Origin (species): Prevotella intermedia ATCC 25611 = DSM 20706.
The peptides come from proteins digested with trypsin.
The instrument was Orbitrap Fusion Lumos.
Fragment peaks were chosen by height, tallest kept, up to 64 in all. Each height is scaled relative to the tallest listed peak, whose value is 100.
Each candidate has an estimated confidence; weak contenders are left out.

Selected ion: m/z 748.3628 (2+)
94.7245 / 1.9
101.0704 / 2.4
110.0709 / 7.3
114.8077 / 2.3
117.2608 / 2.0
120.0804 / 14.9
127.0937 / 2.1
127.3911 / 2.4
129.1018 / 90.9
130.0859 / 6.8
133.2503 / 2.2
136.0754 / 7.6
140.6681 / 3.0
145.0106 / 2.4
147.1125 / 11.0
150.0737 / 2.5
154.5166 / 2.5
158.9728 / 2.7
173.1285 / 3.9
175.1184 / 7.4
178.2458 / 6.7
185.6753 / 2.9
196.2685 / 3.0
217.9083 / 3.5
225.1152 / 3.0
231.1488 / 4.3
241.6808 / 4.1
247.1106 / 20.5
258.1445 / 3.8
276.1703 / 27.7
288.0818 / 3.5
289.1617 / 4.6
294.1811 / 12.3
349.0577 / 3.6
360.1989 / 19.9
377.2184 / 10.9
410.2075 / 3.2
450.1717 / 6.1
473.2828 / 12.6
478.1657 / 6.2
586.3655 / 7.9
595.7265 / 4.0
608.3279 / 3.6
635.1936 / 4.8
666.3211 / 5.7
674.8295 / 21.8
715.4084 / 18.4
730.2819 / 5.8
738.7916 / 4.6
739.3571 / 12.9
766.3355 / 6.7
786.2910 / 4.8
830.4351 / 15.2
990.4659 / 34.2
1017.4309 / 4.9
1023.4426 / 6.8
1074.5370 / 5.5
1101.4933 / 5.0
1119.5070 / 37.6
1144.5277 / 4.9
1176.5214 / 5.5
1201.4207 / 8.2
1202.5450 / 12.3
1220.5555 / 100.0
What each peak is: {"y1+ +R": 175.1184, "y2+ +N": 289.1617, "y3+ +A": 360.1989, "y4+ +I": 473.2828, "y5+ +I": 586.3655, "y6+ +E": 715.4084, "y7+ +D": 830.4351, "y8+ +C[Carbamidomethyl]": 990.4659, "y9+ +E": 1119.5070, "y10+ +T": 1220.5555, "y11++ +K": 674.8295, "b2+ +FK": 276.1703, "b3+ +T": 377.2184, "b8+": 1023.4426, "y9-H2O+": 1101.4933, "y10-H2O+": 1202.5450, "y11-NH3++": 666.3211, "parent-H2O++": 739.3571, "imm. F": 120.0804}
Shortlist: {"FKTEC[Carbamidomethyl]DEIIANR": "99%"}
Monoisotopic mass: 1494.7137 Da; Share of listed intensity explained: 55%; Order not shown by the fragments: none